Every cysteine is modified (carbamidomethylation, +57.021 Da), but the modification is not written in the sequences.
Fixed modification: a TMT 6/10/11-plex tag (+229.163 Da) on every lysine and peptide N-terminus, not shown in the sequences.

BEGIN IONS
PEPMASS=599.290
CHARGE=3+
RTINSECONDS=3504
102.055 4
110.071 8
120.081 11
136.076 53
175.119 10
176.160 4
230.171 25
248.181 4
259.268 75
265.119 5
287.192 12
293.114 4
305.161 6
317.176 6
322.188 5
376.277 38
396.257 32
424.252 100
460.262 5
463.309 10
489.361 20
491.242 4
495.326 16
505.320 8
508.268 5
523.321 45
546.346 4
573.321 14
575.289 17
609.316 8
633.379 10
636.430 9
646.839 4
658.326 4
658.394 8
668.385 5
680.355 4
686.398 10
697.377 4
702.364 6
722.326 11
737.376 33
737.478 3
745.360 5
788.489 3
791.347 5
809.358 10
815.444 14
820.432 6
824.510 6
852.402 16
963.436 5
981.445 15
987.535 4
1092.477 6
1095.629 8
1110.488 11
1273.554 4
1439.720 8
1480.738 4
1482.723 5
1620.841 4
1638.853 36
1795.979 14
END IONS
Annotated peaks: 175.12: y1 +R, 322.19: y2 +F, 508.27: y3 +W, 609.32: y4 +T, 305.16: y4++, 680.36: y5 +A, 737.38: y6 +G, 852.40: y7 +D, 981.45: y8 +E, 1110.49: y9 +E, 1273.55: y10 +Y, 287.19: b1 +G, 424.25: b2 +H, 523.32: b3 +V, 491.24: y3-NH3, 963.44: y8-H2O, 1092.48: y9-H2O, 396.26: a2, 495.33: a3, 265.12: int YE-CO, 293.11: int YE, 102.06: imm(E), 110.07: imm(H), 120.08: imm(F), 136.08: imm(Y), 230.17: tag ion
Best hit: GHVYEEDGATWFR
Posterior probability: 99%
Molecular formula: C79[13C]4H115N20[15N]O24; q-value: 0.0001; From protein: Arginine--tRNA ligase (argS, P46906); Neutral mass: 1794.848 Da

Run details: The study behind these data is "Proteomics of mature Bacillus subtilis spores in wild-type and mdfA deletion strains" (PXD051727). Sample organism: Bacillus subtilis PY79. The sample: strain: PY79; material: mature spores; extract: high pH reversed-phase peptide fraction; fraction: 3. Protease used: trypsin. Instrument used: Orbitrap Fusion.